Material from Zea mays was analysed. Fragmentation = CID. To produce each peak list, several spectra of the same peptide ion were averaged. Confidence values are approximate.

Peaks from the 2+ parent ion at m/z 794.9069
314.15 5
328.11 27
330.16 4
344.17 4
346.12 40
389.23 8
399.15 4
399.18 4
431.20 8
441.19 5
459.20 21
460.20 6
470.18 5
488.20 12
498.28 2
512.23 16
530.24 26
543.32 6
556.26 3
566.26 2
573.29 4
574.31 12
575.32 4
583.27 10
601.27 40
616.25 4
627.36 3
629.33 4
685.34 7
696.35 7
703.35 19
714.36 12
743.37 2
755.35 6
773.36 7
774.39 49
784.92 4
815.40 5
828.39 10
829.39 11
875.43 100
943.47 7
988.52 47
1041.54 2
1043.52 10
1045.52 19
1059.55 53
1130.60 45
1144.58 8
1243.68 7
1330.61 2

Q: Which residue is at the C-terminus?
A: The residue is lysine (K).

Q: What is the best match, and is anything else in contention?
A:
1. DTEIAALTAENAELK (near certain)

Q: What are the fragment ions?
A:
* 875.43 = y8
* 1059.55 = y10
* 774.39 = y7
* 988.52 = y9
* 1130.60 = y11
* 346.12 = b3
* 601.27 = b6
* 328.11 = b3-H2O
* 530.24 = b5
* 459.20 = b4
* 703.35 = y6
* 512.23 = b5-H2O
* 574.31 = y5
* 714.36 = b7
* 583.27 = b6-H2O
* 431.20 = a4
* 389.23 = y3
* 696.35 = b7-H2O
* 1243.68 = y12
* 685.34 = y6-H2O
* 460.20 = b4 iso1
* 441.19 = b4-H2O
* 815.40 = b8
* 344.17 = internal TEI
* 1041.54 = y10-H2O